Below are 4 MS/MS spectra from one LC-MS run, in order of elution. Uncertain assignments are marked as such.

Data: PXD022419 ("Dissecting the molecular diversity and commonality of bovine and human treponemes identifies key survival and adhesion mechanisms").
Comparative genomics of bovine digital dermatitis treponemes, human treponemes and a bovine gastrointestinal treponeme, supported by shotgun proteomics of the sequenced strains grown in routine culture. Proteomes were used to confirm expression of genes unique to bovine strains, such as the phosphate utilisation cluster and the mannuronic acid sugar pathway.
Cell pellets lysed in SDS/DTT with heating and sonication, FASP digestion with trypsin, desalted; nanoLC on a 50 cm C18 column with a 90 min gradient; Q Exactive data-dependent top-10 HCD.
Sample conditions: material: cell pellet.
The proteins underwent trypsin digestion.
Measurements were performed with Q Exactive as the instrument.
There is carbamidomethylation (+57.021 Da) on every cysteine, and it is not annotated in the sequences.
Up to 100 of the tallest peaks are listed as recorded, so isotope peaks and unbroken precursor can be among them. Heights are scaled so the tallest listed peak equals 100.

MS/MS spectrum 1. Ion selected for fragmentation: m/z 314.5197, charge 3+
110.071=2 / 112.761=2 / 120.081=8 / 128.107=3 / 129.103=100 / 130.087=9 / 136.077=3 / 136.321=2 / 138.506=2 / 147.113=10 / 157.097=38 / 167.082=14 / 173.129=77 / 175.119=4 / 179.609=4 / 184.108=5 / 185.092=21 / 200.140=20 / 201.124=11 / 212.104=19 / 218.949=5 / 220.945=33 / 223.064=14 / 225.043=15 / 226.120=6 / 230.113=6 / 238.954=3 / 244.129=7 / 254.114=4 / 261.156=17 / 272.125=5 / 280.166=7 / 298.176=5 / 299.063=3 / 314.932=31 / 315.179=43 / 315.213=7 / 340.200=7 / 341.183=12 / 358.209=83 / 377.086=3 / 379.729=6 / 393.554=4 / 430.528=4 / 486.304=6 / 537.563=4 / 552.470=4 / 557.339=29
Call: SPSLAKPNK (99%)
Peaks accounted for: y1-H2O 129.103; y1-NH3 130.087; y1 147.113; a2 157.097; b2-H2O 167.082; internal SL-CO 173.129; y3^2 179.609; internal PN-CO 184.108; b2 185.092; internal AK 200.140; internal SL 201.124; internal PN 212.104; a3 244.129; b3-H2O 254.114; y2 261.156; b3 272.125; internal PSL-H2O 280.166; internal PSL 298.176; y3-H2O 340.200; y3-NH3 341.183; y3 358.209; y4 486.304; y5 557.339

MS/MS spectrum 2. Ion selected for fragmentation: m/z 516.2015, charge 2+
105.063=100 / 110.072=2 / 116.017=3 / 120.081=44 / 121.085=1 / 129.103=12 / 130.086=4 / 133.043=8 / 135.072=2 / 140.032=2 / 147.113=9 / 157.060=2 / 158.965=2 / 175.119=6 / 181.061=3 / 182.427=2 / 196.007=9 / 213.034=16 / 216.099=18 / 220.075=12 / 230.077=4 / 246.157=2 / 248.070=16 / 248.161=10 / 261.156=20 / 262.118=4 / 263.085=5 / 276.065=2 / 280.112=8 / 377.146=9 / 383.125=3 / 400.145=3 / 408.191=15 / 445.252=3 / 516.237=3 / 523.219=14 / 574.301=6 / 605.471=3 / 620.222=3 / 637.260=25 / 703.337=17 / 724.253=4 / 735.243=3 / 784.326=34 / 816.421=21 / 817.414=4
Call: SCFNDCTK (99%)
Peaks accounted for: F immonium 120.081; F immonium+i 121.085; y1-H2O 129.103; y1-NH3 130.086; C(cam) immonium 133.043; y1 147.113; a2 220.075; b2 248.070; y2 248.161; internal FND 377.146; y3 408.191; y4 523.219; y5 637.260; y6 784.326

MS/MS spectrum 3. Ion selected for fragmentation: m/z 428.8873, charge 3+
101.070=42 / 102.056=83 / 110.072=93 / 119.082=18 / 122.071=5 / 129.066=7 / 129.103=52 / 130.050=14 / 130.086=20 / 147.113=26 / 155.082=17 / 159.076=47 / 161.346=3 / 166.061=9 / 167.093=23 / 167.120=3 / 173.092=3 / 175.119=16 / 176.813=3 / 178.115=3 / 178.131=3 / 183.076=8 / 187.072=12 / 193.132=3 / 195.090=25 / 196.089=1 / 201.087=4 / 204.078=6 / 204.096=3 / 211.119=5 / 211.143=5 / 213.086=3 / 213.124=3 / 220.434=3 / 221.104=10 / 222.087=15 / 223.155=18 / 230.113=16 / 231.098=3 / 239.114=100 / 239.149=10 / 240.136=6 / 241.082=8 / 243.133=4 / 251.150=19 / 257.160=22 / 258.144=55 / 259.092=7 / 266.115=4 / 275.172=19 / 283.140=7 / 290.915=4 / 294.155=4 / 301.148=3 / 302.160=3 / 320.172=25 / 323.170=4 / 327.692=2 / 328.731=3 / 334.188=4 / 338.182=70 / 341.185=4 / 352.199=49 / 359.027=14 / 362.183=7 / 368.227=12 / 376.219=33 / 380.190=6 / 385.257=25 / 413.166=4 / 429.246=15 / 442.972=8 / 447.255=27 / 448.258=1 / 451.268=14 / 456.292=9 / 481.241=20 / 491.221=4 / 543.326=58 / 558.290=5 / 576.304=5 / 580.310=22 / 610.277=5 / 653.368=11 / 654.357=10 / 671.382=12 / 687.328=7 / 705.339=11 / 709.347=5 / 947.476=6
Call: VTHLEEEATQK (99%)
Peaks accounted for: Q immonium 101.070; E immonium 102.056; H immonium 110.072; y1-H2O 129.103; y1-NH3 130.086; y1 147.113; y2-H2O 257.160; y2-NH3 258.144; y2 275.172; b3-H2O 320.172; internal THL-H2O 334.188; b3 338.182; internal THL 352.199; y9^3 362.183; y3 376.219; internal HLE 380.190; y4-H2O 429.246; y4 447.255; y4+i 448.258; b4 451.268; internal THLE 481.241; y5-H2O 558.290; y5 576.304; b5 580.310; y6-H2O 687.328; y6 705.339; b6 709.347; y8 947.476

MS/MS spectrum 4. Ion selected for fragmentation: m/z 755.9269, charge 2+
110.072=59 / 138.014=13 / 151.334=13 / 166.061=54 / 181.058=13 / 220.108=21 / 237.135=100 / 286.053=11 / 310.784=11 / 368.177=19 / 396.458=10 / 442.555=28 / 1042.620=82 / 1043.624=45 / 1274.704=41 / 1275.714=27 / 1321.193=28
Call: VHMTPVLTLTSGVR (60%); something unlisted (40%)
Peaks accounted for: H immonium 110.072; b2 237.135; b3 368.177; y10 1042.620; y10+i 1043.624; y12 1274.704; y12+i 1275.714